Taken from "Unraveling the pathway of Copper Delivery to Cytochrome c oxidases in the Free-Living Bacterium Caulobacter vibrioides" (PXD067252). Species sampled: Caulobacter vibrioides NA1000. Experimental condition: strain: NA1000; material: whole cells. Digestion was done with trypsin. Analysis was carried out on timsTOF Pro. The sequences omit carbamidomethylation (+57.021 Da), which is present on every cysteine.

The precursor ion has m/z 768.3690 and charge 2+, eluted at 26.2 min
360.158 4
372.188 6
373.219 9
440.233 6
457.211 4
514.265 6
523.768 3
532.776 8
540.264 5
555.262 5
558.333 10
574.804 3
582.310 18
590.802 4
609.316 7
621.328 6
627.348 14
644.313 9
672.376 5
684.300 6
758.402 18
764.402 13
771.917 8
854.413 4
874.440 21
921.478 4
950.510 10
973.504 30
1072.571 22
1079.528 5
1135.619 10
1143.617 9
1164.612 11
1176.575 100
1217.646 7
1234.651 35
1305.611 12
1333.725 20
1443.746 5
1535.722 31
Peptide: MVEPPQGLEDAGHR, probability 0.99
Formula: C64H102N20O22S
Precursor mass error: +2.4 ppm
Intensity explained: 37%
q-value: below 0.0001
Protein match: Multicopper oxidase PcoA (CCNA_01015, A0A0H3C598)
Residues: 406-419
Taxon: Caulobacter vibrioides
Neutral mass: 1534.723 Da
Marked peaks:
| m/z | ion |
|---|---|
| 360.158 | b3 |
| 440.233 | y4 |
| 457.211 | b4 |
| 540.264 | y10²⁺ |
| 555.262 | y5 |
| 644.313 | y12-H2O²⁺ |
| 684.300 | y6 |
| 854.413 | y8 |
| 1079.528 | y10 |
| 1176.575 | y11 |
| 1305.611 | y12 |
| 1535.722 | precursor |